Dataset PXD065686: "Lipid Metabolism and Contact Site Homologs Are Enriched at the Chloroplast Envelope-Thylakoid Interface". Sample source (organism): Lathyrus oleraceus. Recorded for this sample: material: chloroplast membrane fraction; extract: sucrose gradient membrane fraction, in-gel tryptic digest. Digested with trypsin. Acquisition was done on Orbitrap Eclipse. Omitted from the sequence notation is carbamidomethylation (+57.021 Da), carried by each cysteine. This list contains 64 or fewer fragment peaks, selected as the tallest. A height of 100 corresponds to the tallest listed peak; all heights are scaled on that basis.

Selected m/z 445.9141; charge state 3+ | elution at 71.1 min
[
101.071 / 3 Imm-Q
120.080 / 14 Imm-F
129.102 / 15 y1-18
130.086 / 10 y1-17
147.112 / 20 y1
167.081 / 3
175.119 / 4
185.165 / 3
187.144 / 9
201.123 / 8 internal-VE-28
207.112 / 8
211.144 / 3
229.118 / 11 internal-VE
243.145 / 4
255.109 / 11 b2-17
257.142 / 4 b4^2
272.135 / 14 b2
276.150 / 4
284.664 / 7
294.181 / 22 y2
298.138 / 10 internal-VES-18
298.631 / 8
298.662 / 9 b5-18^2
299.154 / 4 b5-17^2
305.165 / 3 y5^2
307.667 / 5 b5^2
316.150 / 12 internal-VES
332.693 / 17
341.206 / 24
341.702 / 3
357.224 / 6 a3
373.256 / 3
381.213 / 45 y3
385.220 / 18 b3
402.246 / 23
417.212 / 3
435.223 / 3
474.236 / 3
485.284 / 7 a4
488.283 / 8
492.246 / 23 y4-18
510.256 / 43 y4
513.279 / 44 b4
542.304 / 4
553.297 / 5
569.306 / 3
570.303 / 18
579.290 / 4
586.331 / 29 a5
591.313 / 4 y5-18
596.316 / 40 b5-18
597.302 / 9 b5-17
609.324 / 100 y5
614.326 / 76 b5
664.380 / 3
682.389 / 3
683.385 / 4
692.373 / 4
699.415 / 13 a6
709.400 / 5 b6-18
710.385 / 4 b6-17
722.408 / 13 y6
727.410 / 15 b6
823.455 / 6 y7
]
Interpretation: DRLQTIVESFK, high
Chemical formula: C59H98N16O19
Calculated monoisotopic mass: 1334.7194 Da
Intensity explained: 78%
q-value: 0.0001
Organism: Pisum sativum
Residues the ladder does not order: D1-R2